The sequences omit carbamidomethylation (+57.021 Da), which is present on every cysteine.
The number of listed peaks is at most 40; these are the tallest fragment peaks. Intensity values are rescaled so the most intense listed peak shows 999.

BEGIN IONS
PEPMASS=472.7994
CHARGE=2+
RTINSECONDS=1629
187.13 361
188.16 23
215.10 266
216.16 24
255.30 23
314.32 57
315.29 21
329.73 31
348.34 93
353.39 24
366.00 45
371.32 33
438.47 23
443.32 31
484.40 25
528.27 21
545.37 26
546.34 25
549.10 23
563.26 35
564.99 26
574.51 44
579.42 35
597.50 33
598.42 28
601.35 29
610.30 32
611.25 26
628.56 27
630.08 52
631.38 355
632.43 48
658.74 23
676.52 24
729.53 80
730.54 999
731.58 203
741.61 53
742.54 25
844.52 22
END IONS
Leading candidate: TIVGLLYR[Label:13C(6)15N(4)]
ID confidence: secure, 99%
PTMs: a heavy SILAC label on R8
Chemical formula: C38[13C]6H75N7[15N]4O11
Share of listed intensity explained: 77%
Bond coverage: 5 of 7
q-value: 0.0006
Protein's organism: Mus musculus
Precursor neutral mass: 943.584 Da
Order not shown by the fragments: T1-I2, Y7-R8
Labelled peaks: 348.34: y2+, 574.51: y4+, 631.38: y5+, 730.54: y6+, 215.10: b2+, 314.32: b3+, 371.32: b4+, 484.40: b5+, 597.50: b6+, 443.32: y3-H2O+, 353.39: b4-H2O+, 579.42: b6-H2O+, 187.13: a2+, 632.43: y5+ isotope, 731.58: y6+ isotope

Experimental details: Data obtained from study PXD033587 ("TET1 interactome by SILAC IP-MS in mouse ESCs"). Sample species: Mus musculus. Sample details: material: embryonic stem cells; silac mix: empty vector IP (light) vs Tet1 FLAG IP (heavy). Peptides were produced with trypsin as the protease. Measured on LTQ Orbitrap Velos (CID). Fragment m/z values are accurate only to about 0.5.